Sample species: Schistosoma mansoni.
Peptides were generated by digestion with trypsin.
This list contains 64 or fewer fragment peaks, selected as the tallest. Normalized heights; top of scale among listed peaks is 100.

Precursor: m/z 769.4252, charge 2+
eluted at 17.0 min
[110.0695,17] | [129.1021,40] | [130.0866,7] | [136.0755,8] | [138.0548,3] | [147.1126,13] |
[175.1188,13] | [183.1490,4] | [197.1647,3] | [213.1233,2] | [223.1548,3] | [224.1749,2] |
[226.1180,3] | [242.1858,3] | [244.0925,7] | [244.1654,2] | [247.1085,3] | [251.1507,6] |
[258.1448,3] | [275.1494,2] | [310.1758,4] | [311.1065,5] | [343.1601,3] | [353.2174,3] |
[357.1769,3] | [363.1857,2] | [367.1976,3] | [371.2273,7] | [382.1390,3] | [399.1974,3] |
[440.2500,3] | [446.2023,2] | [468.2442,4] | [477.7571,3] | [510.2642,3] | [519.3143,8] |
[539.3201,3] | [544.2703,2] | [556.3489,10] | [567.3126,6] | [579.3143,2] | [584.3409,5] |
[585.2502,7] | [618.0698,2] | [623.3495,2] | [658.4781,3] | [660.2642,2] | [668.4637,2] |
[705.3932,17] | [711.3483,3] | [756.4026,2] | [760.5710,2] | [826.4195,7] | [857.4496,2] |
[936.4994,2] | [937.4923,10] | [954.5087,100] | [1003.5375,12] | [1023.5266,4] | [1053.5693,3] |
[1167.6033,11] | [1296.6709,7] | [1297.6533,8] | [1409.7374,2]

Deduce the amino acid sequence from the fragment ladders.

Neutral precursor mass: 1536.836 Da, from m/z 769.4252 at charge 2+.

y series, C-terminal end first, starting from the mass of water plus a proton (19.018):
y1 147.1126: +128.0948 = K
y2 244.1654: +97.0528 = P
y 756.4026: +512.2372 = a gap that this step does not resolve
y 857.4496: +101.0470 = T
y 954.5087: +97.0591 = P
y 1053.5693: +99.0606 = V
y 1167.6033: +114.0340 = N
y 1409.7374: +242.1341 = possibly E + L/I, or K + N
Last y -> MH+ (whole peptide): 128.11 = K

Stepping through the b ions from the N-terminus, beginning from a proton (1.007):
b2 242.1858: +241.1785 = possibly K + L/I
b3 371.2273: +129.0415 = E
b5 584.3409: +213.1136 = possibly G + R, or N + V

Joining the ladders at b 242.1858 and y 1409.7374: 113.07 = L/I

Partial sequence: KLENVPT[512.2372]PK. Any L could be I.

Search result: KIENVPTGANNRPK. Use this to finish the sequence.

GANNR weighs 512.246, for the gap of 512.2372.
Peptide mass: 1536.837 Da (calculated).

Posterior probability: 0.99
Assignments: y1 (147.1126), y2 (244.1654), y7 (756.4026), y8 (857.4496), y9 (954.5087), y9 2+ (477.7571), y10 (1053.5693), y11 (1167.6033), y12 (1296.6709), y13 (1409.7374), b2 (242.1858), b3 (371.2273), b5 (584.3409), y1-H2O (129.1021), y1-NH3 (130.0866), y9-H2O (936.4994), y9-NH3 (937.4923), b2-H2O (224.1749), b3-H2O (353.2174), b4-NH3 (468.2442), b5-NH3 (567.3126), int(EN) (244.0925), int(ENV) (343.1601), int(IEN) (357.1769)